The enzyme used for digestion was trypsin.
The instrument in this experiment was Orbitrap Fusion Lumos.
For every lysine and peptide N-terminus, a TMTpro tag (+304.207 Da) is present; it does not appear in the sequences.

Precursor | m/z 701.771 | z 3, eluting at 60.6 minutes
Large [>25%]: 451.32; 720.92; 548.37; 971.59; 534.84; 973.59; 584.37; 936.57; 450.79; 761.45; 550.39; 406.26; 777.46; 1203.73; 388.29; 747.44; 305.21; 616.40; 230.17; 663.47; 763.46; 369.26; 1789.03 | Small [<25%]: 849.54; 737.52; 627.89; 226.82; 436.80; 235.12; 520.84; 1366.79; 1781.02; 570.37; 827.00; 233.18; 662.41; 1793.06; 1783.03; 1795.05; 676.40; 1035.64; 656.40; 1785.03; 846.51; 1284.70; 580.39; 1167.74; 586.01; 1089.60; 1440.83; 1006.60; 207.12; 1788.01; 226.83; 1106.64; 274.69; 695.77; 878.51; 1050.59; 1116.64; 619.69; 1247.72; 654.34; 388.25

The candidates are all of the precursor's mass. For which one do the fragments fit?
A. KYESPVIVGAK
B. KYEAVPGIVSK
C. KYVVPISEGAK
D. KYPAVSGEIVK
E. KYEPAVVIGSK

Option D: KYPAVSGEIVK. A count of matched b and y ions gives 8 for A, 7 for B, 7 for C, 20 for D and 7 for E.

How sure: confident, 99%
Ions assigned: tag ion = 305.21; b1++ = 369.26; b2++ = 450.79; y1 = 451.32; b4++ = 534.84; y2 = 550.39; b5++ = 584.37; b6++ = 627.89; b7++ = 656.40; y3 = 663.47; precursor-H2O+++ = 695.77; b8++ = 720.92; b1 = 737.52; b9++ = 777.46; b10++ = 827.00; y5 = 849.54; y6 = 936.57; y7 = 1035.64; b5 = 1167.74; y9 = 1203.73; y10 = 1366.79; b8 = 1440.83
Further peaks fit a co-eluting peptide: TPIMVNEKPHTWTNPK, charge 4, m/z 702.15; its peaks: y2 = 548.37; b3 = 616.40; y3 = 662.41; b4 = 747.44; y4 = 763.46; b5 = 846.51; y6 = 1050.59; y8 = 1284.70